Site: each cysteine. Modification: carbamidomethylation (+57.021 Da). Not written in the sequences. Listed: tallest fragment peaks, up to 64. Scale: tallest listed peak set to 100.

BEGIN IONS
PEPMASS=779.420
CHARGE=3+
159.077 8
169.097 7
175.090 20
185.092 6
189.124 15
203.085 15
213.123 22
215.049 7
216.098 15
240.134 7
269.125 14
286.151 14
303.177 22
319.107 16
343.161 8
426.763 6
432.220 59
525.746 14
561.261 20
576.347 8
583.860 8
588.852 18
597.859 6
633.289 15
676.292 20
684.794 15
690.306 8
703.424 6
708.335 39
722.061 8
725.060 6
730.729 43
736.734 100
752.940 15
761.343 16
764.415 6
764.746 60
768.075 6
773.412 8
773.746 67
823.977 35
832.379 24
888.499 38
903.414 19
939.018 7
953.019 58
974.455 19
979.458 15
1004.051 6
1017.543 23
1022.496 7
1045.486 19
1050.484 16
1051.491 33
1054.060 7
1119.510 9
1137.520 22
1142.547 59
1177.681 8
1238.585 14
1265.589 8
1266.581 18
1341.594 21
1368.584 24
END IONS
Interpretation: (+42.01)-AVAGAKRRAVATPAAAAAEEERQ
Probability correct: 99%
Other contenders: none in contention
Formula: C97H166N34O33
Backbone bonds with an ion: 12 of 22
From protein: Large neutral amino acids transporter small subunit 1 (Slc7a5, Q9Z127)
Observed mass: 2335.238 Da
Order not shown by the fragments: A1-V2, A3-R8, A9-T12, R22-Q23
Annotation:
internal-PA	169.097
b2	213.123
internal-PAA	240.134
y2-NH3	286.151
y2	303.177
internal-AAAE	343.161
b8++	426.763
y3	432.220
y4	561.261
b12-H2O++	588.852
b12++	597.859
y5	690.306
b16++	752.940
y6	761.343
prec-H2O+++	773.412
prec-NH3+++	773.746
b18++	823.977
y7	832.379
b19++	888.499
y8	903.414
b20++	953.019
y9	974.455
b21++	1017.543
y10	1045.486
y21-NH3++	1054.060
y11	1142.547
b12-NH3	1177.681

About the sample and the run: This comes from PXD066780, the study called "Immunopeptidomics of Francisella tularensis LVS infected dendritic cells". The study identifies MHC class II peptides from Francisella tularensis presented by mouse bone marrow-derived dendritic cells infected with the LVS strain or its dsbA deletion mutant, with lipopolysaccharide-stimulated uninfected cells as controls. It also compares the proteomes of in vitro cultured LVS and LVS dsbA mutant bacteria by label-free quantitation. The analysis was done without digesting the sample with a protease. Instrument = Q Exactive.